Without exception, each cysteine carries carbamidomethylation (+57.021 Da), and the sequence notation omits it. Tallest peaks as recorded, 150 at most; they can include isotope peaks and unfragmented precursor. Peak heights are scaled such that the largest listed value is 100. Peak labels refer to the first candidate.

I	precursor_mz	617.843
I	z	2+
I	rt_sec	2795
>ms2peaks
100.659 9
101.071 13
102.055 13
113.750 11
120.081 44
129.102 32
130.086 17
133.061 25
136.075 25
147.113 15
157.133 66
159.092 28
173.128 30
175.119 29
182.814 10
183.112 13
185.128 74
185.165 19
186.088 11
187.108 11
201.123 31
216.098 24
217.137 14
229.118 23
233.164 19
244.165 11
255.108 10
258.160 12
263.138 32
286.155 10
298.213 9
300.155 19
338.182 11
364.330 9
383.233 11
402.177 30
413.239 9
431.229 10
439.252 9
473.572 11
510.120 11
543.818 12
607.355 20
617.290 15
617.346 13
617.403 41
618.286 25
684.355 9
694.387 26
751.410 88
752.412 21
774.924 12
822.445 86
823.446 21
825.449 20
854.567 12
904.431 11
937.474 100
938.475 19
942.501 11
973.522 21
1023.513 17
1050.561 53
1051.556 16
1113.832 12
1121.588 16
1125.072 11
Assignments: 175.12 y1+, 338.18 y2+, 607.36 y5+, 694.39 y6+, 751.41 y7+, 822.45 y8+, 937.47 y9+, 1050.56 y10+, 1121.59 y11+, 185.13 b2+, 298.21 b3+, 413.24 b4+, 157.13 a2+, 201.12 int. LD-CO, 216.10 int. AGS, 229.12 int. LD, 300.16 int. ALD, 136.08 imm(Y), 752.41 y7+ 13C, 823.45 y8+ 13C, 938.48 y9+ 13C, 1051.56 y10+ 13C
ID: LALDAGSGVLYR
ID confidence: 99%
Chemical formula: C55H91N15O17 | Theoretical neutral mass: 1233.6717 Da | Share of listed intensity explained: 51% | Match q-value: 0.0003 | Protein: Bifunctional protein Rv2228c (Rv2228c, P9WLH5) | Species: Mycobacterium tuberculosis | Observed mass: 1233.671 Da | Order not fixed by the main ion series: G8-L10

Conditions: Organisms in this study: Homo sapiens and Mycobacterium tuberculosis H37Rv. The protein sample was treated with trypsin for digestion. Spectra were acquired on Q Exactive HF-X.